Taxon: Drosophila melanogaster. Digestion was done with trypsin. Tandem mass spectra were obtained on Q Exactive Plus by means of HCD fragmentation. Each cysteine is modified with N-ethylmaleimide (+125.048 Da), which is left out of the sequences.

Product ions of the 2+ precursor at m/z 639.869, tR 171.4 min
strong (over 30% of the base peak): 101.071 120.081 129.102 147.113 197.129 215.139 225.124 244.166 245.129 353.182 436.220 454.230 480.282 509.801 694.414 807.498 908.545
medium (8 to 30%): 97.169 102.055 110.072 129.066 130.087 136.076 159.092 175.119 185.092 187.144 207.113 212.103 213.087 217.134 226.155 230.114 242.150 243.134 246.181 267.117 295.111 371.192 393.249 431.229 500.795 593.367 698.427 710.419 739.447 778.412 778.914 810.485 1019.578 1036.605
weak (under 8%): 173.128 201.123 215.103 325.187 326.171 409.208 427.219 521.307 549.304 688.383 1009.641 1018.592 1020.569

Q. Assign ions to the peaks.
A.
147.113 y1
246.181 y2
393.249 y3
480.282 y4
593.367 y5
694.414 y6
807.498 y7
908.545 y8
1036.605 y9
243.134 b2
371.192 b3
129.102 y1-H2O
130.087 y1-NH3
1018.592 y9-H2O
1019.578 y9-NH3
509.801 y9-H2O 2+
225.124 b2-H2O
353.182 b3-H2O
454.230 b4-H2O
102.055 a1
215.139 a2
173.128 int. LS-CO
201.123 int. LS
212.103 int. QT-H2O
230.114 int. QT
242.150 int. LQ
101.071 imm(Q)
120.081 imm(F)

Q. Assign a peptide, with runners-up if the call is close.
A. ELQTLTLSFVK
Chance of being right: 0.99